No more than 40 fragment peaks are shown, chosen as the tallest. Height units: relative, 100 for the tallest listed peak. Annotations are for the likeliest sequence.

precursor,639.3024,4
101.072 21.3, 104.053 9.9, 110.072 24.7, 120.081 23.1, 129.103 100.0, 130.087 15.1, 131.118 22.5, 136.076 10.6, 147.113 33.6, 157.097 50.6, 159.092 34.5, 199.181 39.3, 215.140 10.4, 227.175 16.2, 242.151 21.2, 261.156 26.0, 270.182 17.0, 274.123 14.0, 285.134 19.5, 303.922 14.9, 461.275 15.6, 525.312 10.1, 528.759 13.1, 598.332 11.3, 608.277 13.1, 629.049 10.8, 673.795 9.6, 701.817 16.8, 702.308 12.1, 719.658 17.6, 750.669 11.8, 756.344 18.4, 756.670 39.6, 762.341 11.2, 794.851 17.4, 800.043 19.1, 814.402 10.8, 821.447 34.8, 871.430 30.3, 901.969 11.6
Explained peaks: y1 at 147.113 | y2 at 261.156 | y4 at 461.275 | y5 at 598.332 | y7 at 814.402 | y8 at 871.430 | y10++ at 528.759 | y14++ at 701.817 | y15++ at 794.851 | y19+++ at 719.658 | y20+++ at 762.341 | y21+++ at 800.043 | b1 at 157.097 | b2 at 270.182 | y1-NH3 at 130.087 | a1 at 129.103 | int(IQ) at 242.151 | int(FH) at 285.134 | int(HFHW) at 608.277 | immonium Q at 101.072 | immonium H at 110.072 | immonium F at 120.081 | immonium W at 159.092
Proposed sequence: [Carbamyl]-LIQFHFHWGSSDGQGSEHTVNK
Match probability: 85%
Runners-up: n/a
Mods: carbamylation on the N-terminus | Mass error: +0.8 ppm | Matched intensity: 66% | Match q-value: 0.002 | Order not fixed by the main ion series: F4-H7, G9-D12, G13-Q14, S16-E17, T19-V20

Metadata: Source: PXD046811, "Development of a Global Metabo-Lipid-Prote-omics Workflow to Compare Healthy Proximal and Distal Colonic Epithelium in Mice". The origin of the sample is Mus musculus. Sample conditions: genotype: wild type; health: healthy. Protease: trypsin. These are HCD spectra acquired on Q Exactive HF-X.